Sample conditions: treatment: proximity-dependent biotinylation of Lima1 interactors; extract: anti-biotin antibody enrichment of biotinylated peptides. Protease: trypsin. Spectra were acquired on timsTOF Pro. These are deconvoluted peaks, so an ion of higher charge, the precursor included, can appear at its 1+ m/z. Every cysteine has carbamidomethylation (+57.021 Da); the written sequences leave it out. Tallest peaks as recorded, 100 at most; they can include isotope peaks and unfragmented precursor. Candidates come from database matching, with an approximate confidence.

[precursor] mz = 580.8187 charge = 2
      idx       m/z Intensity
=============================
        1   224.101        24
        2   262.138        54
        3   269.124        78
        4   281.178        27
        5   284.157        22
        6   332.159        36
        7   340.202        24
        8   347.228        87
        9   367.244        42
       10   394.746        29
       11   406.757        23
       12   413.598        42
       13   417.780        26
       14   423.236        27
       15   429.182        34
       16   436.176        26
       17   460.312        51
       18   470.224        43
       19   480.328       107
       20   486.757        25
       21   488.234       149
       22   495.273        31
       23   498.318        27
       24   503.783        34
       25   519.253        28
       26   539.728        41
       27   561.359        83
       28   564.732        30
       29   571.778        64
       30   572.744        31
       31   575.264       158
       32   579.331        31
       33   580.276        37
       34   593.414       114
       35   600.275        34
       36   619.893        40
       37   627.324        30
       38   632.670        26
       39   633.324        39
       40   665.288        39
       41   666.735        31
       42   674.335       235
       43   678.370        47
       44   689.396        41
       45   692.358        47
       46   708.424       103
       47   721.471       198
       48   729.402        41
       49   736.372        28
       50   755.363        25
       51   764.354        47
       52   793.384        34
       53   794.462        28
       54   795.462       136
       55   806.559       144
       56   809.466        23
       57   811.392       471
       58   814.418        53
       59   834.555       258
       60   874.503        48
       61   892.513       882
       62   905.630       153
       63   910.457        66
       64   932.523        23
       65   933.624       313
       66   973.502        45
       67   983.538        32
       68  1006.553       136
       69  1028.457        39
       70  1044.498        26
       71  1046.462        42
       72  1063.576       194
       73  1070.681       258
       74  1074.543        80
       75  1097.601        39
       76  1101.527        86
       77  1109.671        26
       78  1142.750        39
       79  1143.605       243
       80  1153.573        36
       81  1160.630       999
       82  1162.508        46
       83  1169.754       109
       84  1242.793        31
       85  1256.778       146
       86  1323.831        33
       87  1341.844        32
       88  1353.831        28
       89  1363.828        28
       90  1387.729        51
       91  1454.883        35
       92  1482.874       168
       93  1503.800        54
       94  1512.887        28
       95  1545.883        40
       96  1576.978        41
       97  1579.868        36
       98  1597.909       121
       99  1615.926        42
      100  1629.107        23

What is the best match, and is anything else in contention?
PGNPSFTLSLK (very strong)

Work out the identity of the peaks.
y3 = 347.228, y4 = 460.312, y5 = 561.359, y6 = 708.424, y7 = 795.462, y8 = 892.513, y9 = 1006.553, y9^2 = 503.783, y10 = 1063.576, b3 = 269.124, b6 = 600.275, b8 = 814.418, y8-18 = 874.503, y9-17^2 = 495.273, b5-17 = 436.176, p = 1160.630, int(PSF) = 332.159, int(PSFTLS) = 633.324

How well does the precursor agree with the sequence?
The error is -0.8 ppm, given a calculated m/z of 580.8191.

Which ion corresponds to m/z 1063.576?
At m/z 1063.576: y10, corresponding to the last 10 residues (GNPSFTLSLK), charge 1+.

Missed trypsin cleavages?
No missed cleavages.